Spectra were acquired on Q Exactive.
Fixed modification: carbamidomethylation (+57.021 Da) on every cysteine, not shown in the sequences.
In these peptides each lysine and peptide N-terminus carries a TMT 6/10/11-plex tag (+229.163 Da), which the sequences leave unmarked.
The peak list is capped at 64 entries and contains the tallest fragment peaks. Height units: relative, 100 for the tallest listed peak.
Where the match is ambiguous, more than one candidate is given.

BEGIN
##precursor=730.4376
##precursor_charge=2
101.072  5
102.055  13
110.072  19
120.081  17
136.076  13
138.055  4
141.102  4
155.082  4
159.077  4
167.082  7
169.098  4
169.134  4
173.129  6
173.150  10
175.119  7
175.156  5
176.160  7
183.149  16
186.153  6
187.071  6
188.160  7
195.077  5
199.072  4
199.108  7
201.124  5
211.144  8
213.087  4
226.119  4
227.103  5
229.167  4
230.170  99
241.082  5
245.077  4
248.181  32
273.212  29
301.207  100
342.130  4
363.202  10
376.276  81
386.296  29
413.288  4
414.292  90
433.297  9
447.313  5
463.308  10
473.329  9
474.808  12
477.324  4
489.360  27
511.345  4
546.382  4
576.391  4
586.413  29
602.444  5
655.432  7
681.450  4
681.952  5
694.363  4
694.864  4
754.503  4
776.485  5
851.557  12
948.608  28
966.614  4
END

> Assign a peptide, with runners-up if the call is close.
#1 ALPPVS[Phospho]PLK	confident

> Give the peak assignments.
301.207 b1+, 230.170 cleaved tag, 414.292 b2+, 376.276 y1+, 586.413 y3+, 273.212 a1+, 386.296 a2+, 948.608 y7-H3PO4+, 489.360 y2+, 183.149 internal LP-CO, 474.808 y7-H3PO4++, 851.557 y6-H3PO4+, 211.144 internal LP, 655.432 y4-H3PO4+, 776.485 b6-H3PO4+, 681.952 p-H3PO4++ isotope, 754.503 y5-H3PO4+, 681.450 p-H3PO4++, 511.345 b3+

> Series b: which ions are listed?
b1, b2 and b3.

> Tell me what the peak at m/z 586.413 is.
The signal at m/z 586.413 corresponds to y3+, namely the last 3 residues (PLK), charge 1+.

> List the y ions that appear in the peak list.
y1, y2 and y3.